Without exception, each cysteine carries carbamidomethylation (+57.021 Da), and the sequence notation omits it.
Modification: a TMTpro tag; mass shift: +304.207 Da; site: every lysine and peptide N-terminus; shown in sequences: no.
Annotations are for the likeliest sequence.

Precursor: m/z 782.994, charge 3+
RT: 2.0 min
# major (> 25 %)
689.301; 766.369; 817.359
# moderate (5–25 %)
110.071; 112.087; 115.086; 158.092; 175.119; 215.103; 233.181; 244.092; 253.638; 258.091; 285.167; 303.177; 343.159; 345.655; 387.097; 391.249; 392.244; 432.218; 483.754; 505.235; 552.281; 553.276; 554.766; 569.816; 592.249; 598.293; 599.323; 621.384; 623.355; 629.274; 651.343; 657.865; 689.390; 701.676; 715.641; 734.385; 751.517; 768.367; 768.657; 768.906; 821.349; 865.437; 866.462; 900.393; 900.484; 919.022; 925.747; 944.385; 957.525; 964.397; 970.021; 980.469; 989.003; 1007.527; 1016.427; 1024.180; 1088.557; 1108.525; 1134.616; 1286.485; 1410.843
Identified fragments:
| m/z | ion |
|---|---|
| 689.301 | y5 |
| 766.369 | b4 |
| 817.359 | y7 |
| 244.092 | int NE |
| 651.343 | b3 |
| 175.119 | y1 |
| 552.281 | b2 |
| 392.244 | b1 |
| 303.177 | y2 |
| 592.249 | y4 |
| 432.218 | y3 |
| 865.437 | b5 |
| 285.167 | y2-H2O |
| 964.397 | y8 |
| 215.103 | int VD |
| 1108.525 | b7 |
| 158.092 | y1-NH3 |
| 900.393 | y8-CH4SO |
| 258.091 | int PC |
| 112.087 | imm(R-NH3) |
| 623.355 | a3 |
| 343.159 | int VNE |
Best candidate: SCVDVNECDM[+15.9949]GAPCEQR
Confidence: very high, 99%
Molecular formula: C84[13C]7H148N26[15N]2O36S4; Share of listed intensity explained: 54%; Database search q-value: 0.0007; Stretches of unproven order: N6-E7, C8-D9, G11-A12

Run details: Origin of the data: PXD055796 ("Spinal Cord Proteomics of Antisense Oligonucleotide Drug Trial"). Source organism: Homo sapiens. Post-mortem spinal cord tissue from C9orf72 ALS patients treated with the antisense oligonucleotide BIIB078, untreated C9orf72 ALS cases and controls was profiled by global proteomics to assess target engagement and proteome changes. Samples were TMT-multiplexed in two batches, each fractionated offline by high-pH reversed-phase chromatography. Sample conditions: run type: fraction series; material: spinal cord tissue; extract: high-pH reversed-phase peptide fraction; fraction: 24. Cleavage enzyme: trypsin. Acquisition: HCD on Orbitrap Astral.